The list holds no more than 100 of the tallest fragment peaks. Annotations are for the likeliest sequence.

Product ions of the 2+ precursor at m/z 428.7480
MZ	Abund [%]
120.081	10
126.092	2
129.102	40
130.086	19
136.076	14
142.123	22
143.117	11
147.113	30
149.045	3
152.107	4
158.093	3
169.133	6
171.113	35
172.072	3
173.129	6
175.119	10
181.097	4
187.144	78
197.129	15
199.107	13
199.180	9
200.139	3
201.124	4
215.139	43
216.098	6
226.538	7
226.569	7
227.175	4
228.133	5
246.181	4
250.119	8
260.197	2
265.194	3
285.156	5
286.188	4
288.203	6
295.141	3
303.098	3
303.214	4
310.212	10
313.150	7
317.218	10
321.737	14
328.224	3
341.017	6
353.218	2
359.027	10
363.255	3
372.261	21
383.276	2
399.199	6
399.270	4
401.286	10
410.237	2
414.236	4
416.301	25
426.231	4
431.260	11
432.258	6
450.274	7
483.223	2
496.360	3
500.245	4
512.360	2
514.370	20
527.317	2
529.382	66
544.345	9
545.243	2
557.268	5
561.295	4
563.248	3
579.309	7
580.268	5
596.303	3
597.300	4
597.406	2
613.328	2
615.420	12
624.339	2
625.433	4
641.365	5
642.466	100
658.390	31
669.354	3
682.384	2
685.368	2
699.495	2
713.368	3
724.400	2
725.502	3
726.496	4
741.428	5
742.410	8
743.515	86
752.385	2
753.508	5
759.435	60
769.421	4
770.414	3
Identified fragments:
* 129.10 = y1-H2O
* 130.09 = y1-NH3
* 147.11 = y1
* 171.11 = a2
* 181.10 = b2-H2O
* 199.11 = b2
* 260.20 = y2
* 285.16 = a3
* 295.14 = b3-H2O
* 313.15 = b3
* 317.22 = y3
* 399.20 = int(NLNG)
* 414.24 = y4-NH3
* 426.23 = b4
* 431.26 = y4
* 527.32 = y5-NH3
* 544.35 = y5
* 580.27 = b6-NH3
* 597.30 = b6
* 641.37 = y6-NH3
* 658.39 = y6
* 741.43 = y7-H2O
* 742.41 = y7-NH3
* 759.44 = y7
Leading candidate: PTNLNGIK
Probability: 99%
Not ruled out: none
PTMs: none
Molecular formula: C37H65N11O12
Calculated monoisotopic mass: 855.4814 Da
Explained intensity: 29%
Cleavages seen: 7 of 7
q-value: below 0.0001
Taxon: Fervidobacterium pennivorans
Measured neutral mass: 855.481 Da
Peptide ends: one end was not made by the enzyme
Residues whose order the peaks leave open: none

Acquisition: Material from Fervidobacterium pennivorans DSM 9078 was analysed. Sample details: strain: DSM 9078; genome: CP003260. The digest was prepared with trypsin. Spectra were acquired on Orbitrap Exploris 480.